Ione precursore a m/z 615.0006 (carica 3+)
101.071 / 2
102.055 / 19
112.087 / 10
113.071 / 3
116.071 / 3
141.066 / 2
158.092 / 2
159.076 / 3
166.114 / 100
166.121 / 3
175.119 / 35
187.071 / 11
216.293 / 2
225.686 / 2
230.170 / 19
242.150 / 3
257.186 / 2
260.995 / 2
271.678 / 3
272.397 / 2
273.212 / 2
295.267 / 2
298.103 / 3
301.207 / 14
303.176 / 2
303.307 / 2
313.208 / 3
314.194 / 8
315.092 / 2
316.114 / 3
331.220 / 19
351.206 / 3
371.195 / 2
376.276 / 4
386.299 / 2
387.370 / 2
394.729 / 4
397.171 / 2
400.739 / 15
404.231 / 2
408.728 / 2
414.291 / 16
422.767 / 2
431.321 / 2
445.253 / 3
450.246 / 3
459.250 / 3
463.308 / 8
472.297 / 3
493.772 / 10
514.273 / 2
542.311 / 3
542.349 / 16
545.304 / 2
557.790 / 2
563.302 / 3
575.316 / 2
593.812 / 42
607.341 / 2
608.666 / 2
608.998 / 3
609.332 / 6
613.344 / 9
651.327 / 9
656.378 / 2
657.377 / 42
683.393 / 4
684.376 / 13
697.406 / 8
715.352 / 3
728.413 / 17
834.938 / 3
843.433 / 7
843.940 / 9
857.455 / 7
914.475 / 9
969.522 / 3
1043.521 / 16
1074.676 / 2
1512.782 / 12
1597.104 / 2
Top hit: [TMT6plex]-ALQN[Deamidated]AEGEVAALN[Deamidated]RR
Estimated confidence: almost certain
Modifications: a TMT 6/10/11-plex tag on the N-terminus, deamidation on N4 and deamidation on N13 | Chemical formula: C74[13C]4H132N23[15N]O27 | Calculated mass: 1841.9798 Da | Precursor mass error: +0.1 ppm | Bonds covered: 11 of 14 | Protein: Tropomyosin (A4URH3) | Position in protein: 77-91 | Precursor neutral mass: 1841.980 Da | Order taken from the database: A10-N13
Peaks accounted for: immonium Q 101.07 | immonium E 102.06 | immonium R-NH3 112.09 | y1-NH3 158.09 | int. N[Deamidated]A-CO 159.08 | y2(2+) 166.11 | y1 175.12 | int. N[Deamidated]A 187.07 | cleaved tag 230.17 | int. LQ 242.15 | a1 273.21 | int. N[Deamidated]AE-H2O 298.10 | b1 301.21 | y2-H2O 313.21 | y2-NH3 314.19 | int. N[Deamidated]AE 316.11 | y2 331.22 | y6(2+) 351.21 | int. EVAA 371.20 | a2 386.30 | y7(2+) 400.74 | b2 414.29 | y9(2+) 493.77 | b3 542.35 | y11(2+) 593.81 | precursor-H2O(3+) 609.00 | precursor-H2O(3+) M+1 609.33 | y5-NH3 613.34 | y12(2+) 651.33 | b4 657.38 | y6-NH3 684.38 | y13(2+) 715.35 | b5 728.41 | b14(2+) 834.94 | b6 857.46 | b7 914.48 | b8 1043.52 | b13 1512.78

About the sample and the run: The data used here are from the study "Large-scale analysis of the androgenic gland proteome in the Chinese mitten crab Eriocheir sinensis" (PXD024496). Taxonomy: Eriocheir sinensis. Sample conditions: material: androgenic gland. The proteins underwent trypsin digestion. Tandem mass spectra were obtained on Q Exactive HF by means of HCD fragmentation.